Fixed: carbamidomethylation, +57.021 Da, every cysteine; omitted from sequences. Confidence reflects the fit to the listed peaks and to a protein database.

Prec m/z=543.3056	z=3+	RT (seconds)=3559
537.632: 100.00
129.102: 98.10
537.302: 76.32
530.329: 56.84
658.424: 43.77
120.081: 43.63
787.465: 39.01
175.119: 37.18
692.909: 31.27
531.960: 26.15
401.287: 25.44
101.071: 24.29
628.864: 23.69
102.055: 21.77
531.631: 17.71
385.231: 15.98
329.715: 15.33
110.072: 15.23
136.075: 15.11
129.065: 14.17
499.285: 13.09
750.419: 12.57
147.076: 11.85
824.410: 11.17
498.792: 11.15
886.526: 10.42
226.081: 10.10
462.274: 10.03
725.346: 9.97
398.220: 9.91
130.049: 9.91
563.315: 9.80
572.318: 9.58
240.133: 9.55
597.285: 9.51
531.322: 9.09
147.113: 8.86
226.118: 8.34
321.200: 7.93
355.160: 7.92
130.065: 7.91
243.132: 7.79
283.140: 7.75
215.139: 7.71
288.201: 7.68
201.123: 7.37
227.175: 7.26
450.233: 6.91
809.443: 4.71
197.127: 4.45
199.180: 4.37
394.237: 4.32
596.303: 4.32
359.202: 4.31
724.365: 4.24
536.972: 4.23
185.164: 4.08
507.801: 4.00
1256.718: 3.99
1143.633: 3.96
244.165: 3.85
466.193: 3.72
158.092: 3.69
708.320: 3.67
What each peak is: 101.071 a1 | 102.055 immonium E | 158.092 y1-17 | 175.119 y1 | 199.180 LL-28 internal | 215.139 LE-28 internal | 226.081 b2-18 | 227.175 LL internal | 243.132 LE internal | 288.201 y2 | 321.200 y5-17^2 | 329.715 y5^2 | 355.160 b3-17 | 385.231 y6-18^2 | 394.237 y6^2 | 401.287 y3 | 462.274 y11^3 | 498.792 y8-18^2 | 499.285 y8-17^2 | 507.801 y8^2 | 530.329 y4 | 537.302 prec-18^3 | 537.632 prec-17^3 | 563.315 y9-18^2 | 572.318 y9^2 | 596.303 b5-18 | 597.285 b5-17 | 628.864 y10^2 | 658.424 y5 | 692.909 y11^2 | 724.365 b6-18 | 725.346 b6-17 | 750.419 y12^2 | 787.465 y6 | 824.410 b7-17 | 886.526 y7 | 1143.633 y9 | 1256.718 y10
ID: QN[Deamidated]KLEQVEKELLR
Probability correct: 99%
Calculated monoisotopic mass: 1626.8941 Da | Matched intensity: 66% | Cleavages seen: 12 of 12 | From protein: ATP synthase peripheral stalk subunit OSCP, mitochondrial (ATP5PO, P48047) | Location: 52-64 | Taxon: Homo sapiens | Precursor neutral mass: 1626.895 Da | Residues the ladder does not order: none

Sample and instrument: Sample organism: Homo sapiens. Conditions of this sample: material: ejaculated spermatozoa. Proteolysis: trypsin. Fragmented using HCD.